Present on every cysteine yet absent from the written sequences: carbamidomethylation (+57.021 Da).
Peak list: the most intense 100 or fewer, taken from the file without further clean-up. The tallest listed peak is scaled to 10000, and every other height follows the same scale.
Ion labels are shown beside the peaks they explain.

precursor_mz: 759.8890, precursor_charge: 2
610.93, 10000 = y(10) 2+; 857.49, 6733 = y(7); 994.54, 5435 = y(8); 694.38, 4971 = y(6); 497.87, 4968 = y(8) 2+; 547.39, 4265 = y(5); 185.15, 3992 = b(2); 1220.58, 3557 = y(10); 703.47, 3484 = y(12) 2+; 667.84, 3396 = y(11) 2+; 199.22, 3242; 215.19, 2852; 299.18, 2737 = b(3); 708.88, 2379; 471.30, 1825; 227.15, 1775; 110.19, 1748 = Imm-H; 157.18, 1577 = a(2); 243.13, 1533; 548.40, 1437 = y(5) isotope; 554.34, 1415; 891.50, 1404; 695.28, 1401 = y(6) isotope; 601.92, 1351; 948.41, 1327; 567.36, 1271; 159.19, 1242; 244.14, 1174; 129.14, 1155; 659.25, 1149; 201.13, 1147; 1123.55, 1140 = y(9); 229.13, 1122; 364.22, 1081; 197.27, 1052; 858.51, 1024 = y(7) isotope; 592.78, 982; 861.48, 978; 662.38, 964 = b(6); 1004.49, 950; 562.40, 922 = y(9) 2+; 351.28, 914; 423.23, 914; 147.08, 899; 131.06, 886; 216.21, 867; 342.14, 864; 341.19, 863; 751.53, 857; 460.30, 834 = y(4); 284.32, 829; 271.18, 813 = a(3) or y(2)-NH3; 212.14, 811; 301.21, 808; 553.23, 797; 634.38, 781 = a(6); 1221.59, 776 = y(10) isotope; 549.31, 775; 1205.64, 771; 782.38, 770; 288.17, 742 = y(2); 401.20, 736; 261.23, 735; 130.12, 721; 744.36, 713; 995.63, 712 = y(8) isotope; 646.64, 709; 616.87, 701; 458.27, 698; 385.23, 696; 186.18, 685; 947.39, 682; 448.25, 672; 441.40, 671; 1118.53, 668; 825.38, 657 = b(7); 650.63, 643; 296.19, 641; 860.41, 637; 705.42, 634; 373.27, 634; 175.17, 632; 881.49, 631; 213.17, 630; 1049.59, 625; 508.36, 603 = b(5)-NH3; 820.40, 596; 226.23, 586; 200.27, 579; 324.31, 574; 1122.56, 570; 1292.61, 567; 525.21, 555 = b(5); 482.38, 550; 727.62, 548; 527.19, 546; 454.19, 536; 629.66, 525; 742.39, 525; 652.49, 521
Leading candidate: IANPEHYFSATRL - high
Modifications: none
Mass error: +0.5 ppm
Intensity explained: 51%
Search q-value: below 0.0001
Order not shown by the fragments: A10-T11, R12-L13

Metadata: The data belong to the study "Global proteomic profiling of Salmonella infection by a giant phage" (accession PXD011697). The sample material stems from Salmonella phage SPN3US. Conditions of this sample: material: cells; medium: M9CA medium with glucose. Proteins were proteolysed with trypsin. The mass spectrometer was Orbitrap Fusion Lumos. Expect fragment mass errors of up to 0.5 m/z.